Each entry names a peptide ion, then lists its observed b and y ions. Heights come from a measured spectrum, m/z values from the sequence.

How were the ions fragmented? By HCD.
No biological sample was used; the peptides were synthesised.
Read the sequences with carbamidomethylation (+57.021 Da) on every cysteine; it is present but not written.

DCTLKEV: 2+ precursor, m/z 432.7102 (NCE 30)
{118.086, 57} [y1], {244.658, 2} [y4^2], {247.129, 8} [y2], {276.065, 83} [b2], {295.181, 2} [y5^2], {309.649, 1} [b5^2], {374.171, 6} [b6^2], {375.224, 95} [y3]
{377.113, 28} [b3], {488.308, 50} [y4], {490.197, 10} [b4], {589.356, 100} [y5], {618.292, 4} [b5], {747.334, 37} [b6], {749.386, 3} [y6]

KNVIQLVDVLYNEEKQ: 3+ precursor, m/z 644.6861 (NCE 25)
{147.076, 77} [y1], {275.171, 20} [y2], {292.182, 13} [b5^2], {324.153, 4} [y5^2], {342.214, 8} [b3], {348.724, 26} [b6^2], {398.258, 29} [b7^2], {404.214, 14} [y3]
{405.685, 20} [y6^2], {455.298, 26} [b4], {455.771, 57} [b8^2], {462.227, 16} [y7^2], {505.306, 74} [b9^2], {511.761, 5} [y8^2], {533.257, 13} [y4], {561.848, 32} [b10^2]
{583.356, 37} [b5], {643.379, 12} [b11^2], {647.299, 45} [y5], {696.440, 76} [b6], {700.401, 5} [b12^2], {764.922, 17} [b13^2], {795.509, 35} [b7], {810.363, 100} [y6]
{829.443, 15} [b14^2], {893.491, 41} [b15^2], {902.478, 6} [y15^2], {910.536, 77} [b8], {923.447, 40} [y7], {1009.604, 75} [b9], {1022.515, 8} [y8], {1122.688, 36} [b10]
{1137.542, 30} [y9], {1285.751, 4} [b11]

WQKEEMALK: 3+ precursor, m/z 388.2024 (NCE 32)
{147.113, 100} [y1], {222.124, 11} [b3^2], {231.641, 2} [y4^2], {260.197, 38} [y2], {315.145, 5} [b2], {331.234, 42} [y3], {351.166, 10} [b5^2], {424.731, 7} [y7^2]
{462.274, 26} [y4], {591.317, 16} [y5], {701.325, 3} [b5], {720.360, 43} [y6], {848.455, 4} [y7]

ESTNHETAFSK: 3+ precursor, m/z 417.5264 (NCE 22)
{147.113, 11} [y1], {191.110, 11} [y3^2], {226.629, 11} [y4^2], {234.145, 25} [y2], {381.213, 69} [y3], {410.203, 42} [y7^2], {452.250, 64} [y4], {467.225, 94} [y8^2]
{517.749, 100} [y9^2], {553.298, 14} [y5], {561.265, 48} [y10^2], {682.341, 9} [y6]

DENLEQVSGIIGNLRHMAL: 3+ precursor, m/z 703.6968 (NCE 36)
{132.102, 37} [y1], {203.139, 12} [y2], {245.077, 100} [b2], {314.173, 3} [y5^2], {334.180, 4} [y3], {359.120, 89} [b3], {456.248, 9} [y8^2], {471.238, 10} [y4]
{472.204, 17} [b4], {512.790, 13} [y9^2], {569.332, 4} [y10^2], {597.842, 10} [y11^2], {601.246, 7} [b5], {627.340, 10} [y5], {641.358, 37} [y12^2], {690.893, 34} [y13^2]
{740.424, 7} [y6], {754.922, 22} [y14^2], {819.443, 36} [y15^2], {854.466, 11} [y7], {875.985, 11} [y16^2], {911.488, 44} [y8], {933.007, 13} [y17^2], {1024.572, 29} [y9]
{1137.656, 4} [y10], {1194.678, 12} [y11], {1281.710, 15} [y12]

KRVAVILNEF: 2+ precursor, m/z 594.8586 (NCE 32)
{166.086, 29} [y1], {277.692, 3} [b5^2], {285.203, 4} [b2], {295.129, 8} [y2], {334.234, 10} [b6^2], {384.272, 2} [b3], {390.776, 11} [b7^2], {409.172, 8} [y3]
{447.798, 19} [b8^2], {455.309, 9} [b4], {512.319, 24} [b9^2], {522.256, 3} [y4], {554.377, 48} [b5], {635.340, 1} [y5], {667.461, 100} [b6], {780.545, 81} [b7]
{894.588, 64} [b8], {1023.631, 19} [b9]